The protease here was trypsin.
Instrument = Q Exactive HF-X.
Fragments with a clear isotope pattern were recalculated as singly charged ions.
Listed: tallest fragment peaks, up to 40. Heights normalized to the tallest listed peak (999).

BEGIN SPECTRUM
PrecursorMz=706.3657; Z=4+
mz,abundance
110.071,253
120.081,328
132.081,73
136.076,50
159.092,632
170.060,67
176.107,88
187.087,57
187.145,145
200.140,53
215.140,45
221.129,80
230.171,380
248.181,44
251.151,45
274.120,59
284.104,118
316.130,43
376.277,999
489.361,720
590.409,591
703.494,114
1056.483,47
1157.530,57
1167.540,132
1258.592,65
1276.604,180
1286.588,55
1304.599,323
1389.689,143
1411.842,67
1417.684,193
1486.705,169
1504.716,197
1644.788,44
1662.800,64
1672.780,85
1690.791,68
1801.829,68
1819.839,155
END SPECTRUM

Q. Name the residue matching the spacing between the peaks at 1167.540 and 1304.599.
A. Gap of 137.059 observed, consistent with residue mass 137.059 for histidine (H).

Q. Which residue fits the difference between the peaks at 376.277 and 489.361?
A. gap=113.084; residue=leucine or isoleucine (L/I); residue mass=113.084

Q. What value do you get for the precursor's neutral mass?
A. 2821.434 Da, obtained as 4 × (m/z − 1.00728).

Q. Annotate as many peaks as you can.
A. 110.071 (imm H); 120.081 (imm F); 159.092 (imm W); 187.145 (int LT-CO); 215.140 (int LT); 221.129 (a(2)); 230.171 (cleaved tag); 251.151 (int HL); 274.120 (int SW); 316.130 (int WE); 376.277 (y(1)); 489.361 (y(2)); 590.409 (y(3)); 703.494 (y(4)); 1167.540 (b(8)); 1276.604 (a(9)); 1286.588 (b(9)-H2O); 1304.599 (b(9)); 1389.689 (a(10)); 1417.684 (b(10)); 1486.705 (b(11)-H2O); 1504.716 (b(11)); 1662.800 (a(12)); 1672.780 (b(12)-H2O); 1690.791 (b(12)); 1801.829 (b(13)-H2O); 1819.839 (b(13))

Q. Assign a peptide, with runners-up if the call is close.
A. FTDDDK(tmt)TDHLSWEWNLTIK(tmt) [99%]

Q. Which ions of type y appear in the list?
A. y1, y2, y3 and y4.

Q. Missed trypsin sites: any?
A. 1 (after K6).

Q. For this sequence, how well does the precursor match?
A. From the calculated m/z, 706.3655, an error of +0.3 ppm follows.

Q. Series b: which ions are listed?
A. b8, b9, b10, b11, b12 and b13.